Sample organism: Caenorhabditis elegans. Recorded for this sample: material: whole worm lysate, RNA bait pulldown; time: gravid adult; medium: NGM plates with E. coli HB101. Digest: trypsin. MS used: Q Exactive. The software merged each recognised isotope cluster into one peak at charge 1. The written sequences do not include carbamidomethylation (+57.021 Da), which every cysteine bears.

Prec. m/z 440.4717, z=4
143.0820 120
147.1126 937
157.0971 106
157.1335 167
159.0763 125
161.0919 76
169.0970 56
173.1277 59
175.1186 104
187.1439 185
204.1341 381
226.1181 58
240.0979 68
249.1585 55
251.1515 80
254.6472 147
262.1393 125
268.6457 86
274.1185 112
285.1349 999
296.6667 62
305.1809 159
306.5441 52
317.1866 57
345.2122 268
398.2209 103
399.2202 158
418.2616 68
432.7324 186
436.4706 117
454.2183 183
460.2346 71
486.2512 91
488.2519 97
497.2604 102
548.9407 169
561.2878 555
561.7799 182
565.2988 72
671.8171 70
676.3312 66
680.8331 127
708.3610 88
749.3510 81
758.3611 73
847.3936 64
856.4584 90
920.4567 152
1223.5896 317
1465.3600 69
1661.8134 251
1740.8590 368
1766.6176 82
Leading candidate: PSTLHTEEAREVFDK (99%)
Calculated mass: 1757.8584 Da
Explained intensity: 32%
Bonds covered: 7 of 14
Taxon: Caenorhabditis elegans
Neutral mass: 1757.858 Da
Residues whose order the peaks leave open: S2-L4, T6-E8, A9-R10, E11-F13
Peak assignments: y1 (147.1126) | a2 (157.0971) | y2 (262.1393) | b5++ (268.6457) | b4 (399.2202) | y7++ (432.7324) | y11+++ (454.2183) | y8-H2O++ (488.2519) | b10++ (561.7799) | y11-H2O++ (671.8171) | y11++ (680.8331) | y10 (1223.5896) | y14 (1661.8134)